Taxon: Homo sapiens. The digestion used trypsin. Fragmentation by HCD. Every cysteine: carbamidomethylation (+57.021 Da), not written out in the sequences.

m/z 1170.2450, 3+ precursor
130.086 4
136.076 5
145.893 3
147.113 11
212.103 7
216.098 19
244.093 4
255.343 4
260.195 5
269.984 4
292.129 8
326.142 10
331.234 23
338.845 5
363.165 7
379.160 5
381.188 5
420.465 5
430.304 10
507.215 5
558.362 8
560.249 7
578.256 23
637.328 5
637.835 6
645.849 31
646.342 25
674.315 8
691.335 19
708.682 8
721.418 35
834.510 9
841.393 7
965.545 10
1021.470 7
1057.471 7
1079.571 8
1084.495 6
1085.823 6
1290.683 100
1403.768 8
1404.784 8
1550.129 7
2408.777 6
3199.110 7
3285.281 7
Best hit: SQYQALSQDPNSLSNLDQDLPNNMIYQVAIK with an M+1 precursor
Probability correct: 85%
Other candidates: n/a
Calculated monoisotopic mass: 3506.6988 Da; Cleavages seen: 17 of 30; Order taken from the database: S1-Q2, S7-D9, P10-D19, P21-N22
Matched peaks: 147.113 (y1 +K) | 260.195 (y2 +I) | 331.234 (y3 +A) | 430.304 (y4 +V) | 558.362 (y5 +Q) | 721.418 (y6 +Y) | 834.510 (y7 +I) | 965.545 (y8 +M) | 1079.571 (y9 +N) | 1290.683 (y11 +PN) | 645.849 (y11^2) | 1403.768 (y12 +L) | 216.098 (b2 +SQ) | 379.160 (b3 +Y) | 507.215 (b4 +Q) | 578.256 (b5 +A) | 691.335 (b6 +L) | 1021.470 (b9 +SQD) | 130.086 (y1-NH3) | 637.328 (y11-NH3^2) | 560.249 (b5-H2O) | 674.315 (b6-NH3) | 212.103 (PN internal) | 244.093 (QD internal) | 292.129 (QY internal) | 363.165 (YQA internal) | 136.076 (Y immonium) | 637.835 (y11-NH3^2+i)